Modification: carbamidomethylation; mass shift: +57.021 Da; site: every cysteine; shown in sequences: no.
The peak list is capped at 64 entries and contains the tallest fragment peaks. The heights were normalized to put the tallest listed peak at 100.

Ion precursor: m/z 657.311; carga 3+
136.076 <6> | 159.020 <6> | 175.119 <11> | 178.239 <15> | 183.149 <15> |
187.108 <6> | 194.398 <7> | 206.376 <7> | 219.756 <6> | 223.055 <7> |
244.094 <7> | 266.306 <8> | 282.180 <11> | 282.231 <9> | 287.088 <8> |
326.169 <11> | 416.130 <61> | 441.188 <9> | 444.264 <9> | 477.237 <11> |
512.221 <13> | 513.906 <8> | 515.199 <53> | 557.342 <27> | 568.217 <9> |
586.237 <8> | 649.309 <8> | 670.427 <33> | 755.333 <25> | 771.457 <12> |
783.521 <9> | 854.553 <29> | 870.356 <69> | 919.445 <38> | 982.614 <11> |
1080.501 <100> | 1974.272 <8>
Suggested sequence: STELAMGSLPIDYDQSSR - 90%
Mods: none | Formula: C82H132N22O32S | Theoretical neutral mass: 1968.9099 Da | Matched intensity: 34% | Backbone bonds with an ion: 5 of 17 | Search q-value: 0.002 | Taxon: Trichoplusia ni | Measured neutral mass: 1968.911 Da | Order not fixed by the main ion series: S1-L9, P10-I11, Y13-D14, Q15-S17
Fragment matches:
136.076 <6> <imm(Y)> | 159.020 <6> <unknown> | 175.119 <11> <y1> | 178.239 <15> <unknown> | 183.149 <15> <unknown> |
187.108 <6> <unknown> | 194.398 <7> <unknown> | 206.376 <7> <unknown> | 219.756 <6> <unknown> | 223.055 <7> <unknown> |
244.094 <7> <unknown> | 266.306 <8> <unknown> | 282.180 <11> <unknown> | 282.231 <9> <unknown> | 287.088 <8> <unknown> |
326.169 <11> <internal PID> | 416.130 <61> <unknown> | 441.188 <9> <unknown> | 444.264 <9> <unknown> | 477.237 <11> <y4> |
512.221 <13> <unknown> | 513.906 <8> <unknown> | 515.199 <53> <unknown> | 557.342 <27> <unknown> | 568.217 <9> <unknown> |
586.237 <8> <unknown> | 649.309 <8> <unknown> | 670.427 <33> <unknown> | 755.333 <25> <y6> | 771.457 <12> <unknown> |
783.521 <9> <unknown> | 854.553 <29> <unknown> | 870.356 <69> <y7> | 919.445 <38> <unknown> | 982.614 <11> <unknown> |
1080.501 <100> <y9> | 1974.272 <8> <unknown>

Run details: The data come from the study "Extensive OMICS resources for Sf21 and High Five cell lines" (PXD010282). Organisms in this study: Spodoptera frugiperda and Trichoplusia ni. Enzymatic digestion was performed using trypsin. The software merged each recognised isotope cluster into one peak at charge 1.